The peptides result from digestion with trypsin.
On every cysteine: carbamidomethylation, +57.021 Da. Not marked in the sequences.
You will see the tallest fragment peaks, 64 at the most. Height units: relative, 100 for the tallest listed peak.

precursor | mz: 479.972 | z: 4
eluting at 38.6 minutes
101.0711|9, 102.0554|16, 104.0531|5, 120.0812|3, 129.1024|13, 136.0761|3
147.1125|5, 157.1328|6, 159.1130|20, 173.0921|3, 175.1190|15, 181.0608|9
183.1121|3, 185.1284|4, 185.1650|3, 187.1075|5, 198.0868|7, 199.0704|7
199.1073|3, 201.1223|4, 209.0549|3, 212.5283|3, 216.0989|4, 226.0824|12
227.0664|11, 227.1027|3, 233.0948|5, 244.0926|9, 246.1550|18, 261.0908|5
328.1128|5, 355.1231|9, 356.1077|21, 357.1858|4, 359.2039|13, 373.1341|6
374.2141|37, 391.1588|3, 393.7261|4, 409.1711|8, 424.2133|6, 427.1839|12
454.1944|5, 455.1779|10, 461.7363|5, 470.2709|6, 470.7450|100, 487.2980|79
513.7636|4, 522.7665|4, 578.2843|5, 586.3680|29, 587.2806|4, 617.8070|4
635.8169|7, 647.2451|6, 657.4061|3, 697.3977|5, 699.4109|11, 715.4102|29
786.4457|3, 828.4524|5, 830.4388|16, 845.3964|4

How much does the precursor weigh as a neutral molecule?
In daltons, 1915.859, from (m/z − 1.00728) × 4.

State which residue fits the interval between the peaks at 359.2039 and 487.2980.
The spacing comes out at 128.0941. That corresponds to lysine (K), residue mass 128.0950.

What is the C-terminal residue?
Arginine, i.e. R.

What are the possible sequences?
{"KCNEDPEEEEGLKPSR": 0.99}

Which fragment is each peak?
487.30 [y4], 102.06 [imm(E)], 175.12 [y1], 359.20 [y3], 635.82 [y11++], 424.21 [y11+++], 647.25 [b5], 470.27 [y4-NH3], 578.28 [y10-H2O++], 513.76 [y9-H2O++], 393.73 [y7++], 522.77 [y9++], 786.45 [y7], 657.41 [y6]
Likely also present: QDEVLQAR [z=2] - 244.09 [b2], 246.16 [y2], 373.13 [b3], 374.21 [y3], 586.37 [y5], 715.41 [y6], 830.44 [y7]